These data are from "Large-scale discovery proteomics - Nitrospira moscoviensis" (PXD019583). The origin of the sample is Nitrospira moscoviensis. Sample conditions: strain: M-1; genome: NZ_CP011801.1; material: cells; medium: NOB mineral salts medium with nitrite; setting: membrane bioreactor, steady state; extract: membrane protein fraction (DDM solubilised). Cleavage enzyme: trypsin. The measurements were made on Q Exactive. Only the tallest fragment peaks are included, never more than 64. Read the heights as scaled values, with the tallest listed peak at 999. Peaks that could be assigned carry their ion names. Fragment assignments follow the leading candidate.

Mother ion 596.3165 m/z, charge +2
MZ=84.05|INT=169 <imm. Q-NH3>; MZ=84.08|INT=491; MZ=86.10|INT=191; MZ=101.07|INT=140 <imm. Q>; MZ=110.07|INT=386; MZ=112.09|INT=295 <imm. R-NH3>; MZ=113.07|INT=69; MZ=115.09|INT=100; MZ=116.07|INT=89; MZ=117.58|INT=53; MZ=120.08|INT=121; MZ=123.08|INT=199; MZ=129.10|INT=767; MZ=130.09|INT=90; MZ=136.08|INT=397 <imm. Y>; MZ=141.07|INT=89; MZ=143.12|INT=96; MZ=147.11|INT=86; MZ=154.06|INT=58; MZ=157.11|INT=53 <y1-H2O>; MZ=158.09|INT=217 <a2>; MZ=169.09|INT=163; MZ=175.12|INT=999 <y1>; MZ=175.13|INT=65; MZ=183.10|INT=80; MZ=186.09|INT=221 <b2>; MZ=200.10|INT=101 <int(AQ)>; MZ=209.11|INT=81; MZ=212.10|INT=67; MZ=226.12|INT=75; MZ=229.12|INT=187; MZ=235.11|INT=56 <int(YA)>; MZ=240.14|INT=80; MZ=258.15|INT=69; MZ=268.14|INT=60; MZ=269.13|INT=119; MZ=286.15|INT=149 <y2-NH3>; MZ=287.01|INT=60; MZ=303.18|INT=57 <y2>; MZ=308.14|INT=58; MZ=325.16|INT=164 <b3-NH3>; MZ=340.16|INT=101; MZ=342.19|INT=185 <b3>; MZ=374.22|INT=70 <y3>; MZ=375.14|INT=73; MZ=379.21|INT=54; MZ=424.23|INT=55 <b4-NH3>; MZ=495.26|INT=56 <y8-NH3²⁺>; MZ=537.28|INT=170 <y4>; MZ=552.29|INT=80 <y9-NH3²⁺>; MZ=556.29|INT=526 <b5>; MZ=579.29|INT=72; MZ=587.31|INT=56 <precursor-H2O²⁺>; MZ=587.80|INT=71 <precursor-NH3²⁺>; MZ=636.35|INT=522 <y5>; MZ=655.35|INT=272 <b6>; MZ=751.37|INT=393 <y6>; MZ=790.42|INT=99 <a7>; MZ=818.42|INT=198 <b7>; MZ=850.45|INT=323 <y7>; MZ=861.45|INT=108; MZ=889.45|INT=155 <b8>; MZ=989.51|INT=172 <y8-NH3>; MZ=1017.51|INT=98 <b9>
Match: ANRVDVYAQR [confident, 99%]
PTMs: none
Elemental formula: C50H82N18O16
Share of listed intensity explained: 59%
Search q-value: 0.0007
Measured neutral mass: 1190.618 Da
Termini: one end was not made by the enzyme
Order not fixed by the main ion series: A1-N2